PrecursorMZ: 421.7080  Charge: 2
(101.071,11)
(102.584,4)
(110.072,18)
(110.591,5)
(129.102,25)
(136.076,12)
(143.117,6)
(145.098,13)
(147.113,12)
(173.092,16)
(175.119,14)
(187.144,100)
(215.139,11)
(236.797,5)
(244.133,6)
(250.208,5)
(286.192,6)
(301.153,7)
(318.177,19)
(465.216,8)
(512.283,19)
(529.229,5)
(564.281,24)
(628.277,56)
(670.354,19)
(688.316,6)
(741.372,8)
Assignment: TLYM[+15.9949]NGK (0.99)
Chemical formula: C36H59N9O12S
Calculated monoisotopic mass: 841.4004 Da
Precursor error: +1.3 ppm
Share of listed intensity explained: 62%
Bonds covered: 4 of 6
Protein: Cytochrome c oxidase assembly protein COX14 (COX14, P39103)
Location: 36-42
Species: Saccharomyces cerevisiae
Specificity: one end was not made by the enzyme
Stretches of unproven order: T1-L2, N5-G6
Peak identities: 129.102 [y1-H2O]; 136.076 [imm(Y)]; 147.113 [y1]; 187.144 [a2]; 215.139 [b2]; 301.153 [y3-NH3]; 318.177 [y3]; 465.216 [y4]; 564.281 [y5-CH4SO]; 628.277 [y5]

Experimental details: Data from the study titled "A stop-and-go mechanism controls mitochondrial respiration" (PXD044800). Organism: Saccharomyces cerevisiae. Digestion of the proteins employed trypsin. Instrument of acquisition: Orbitrap Exploris 480.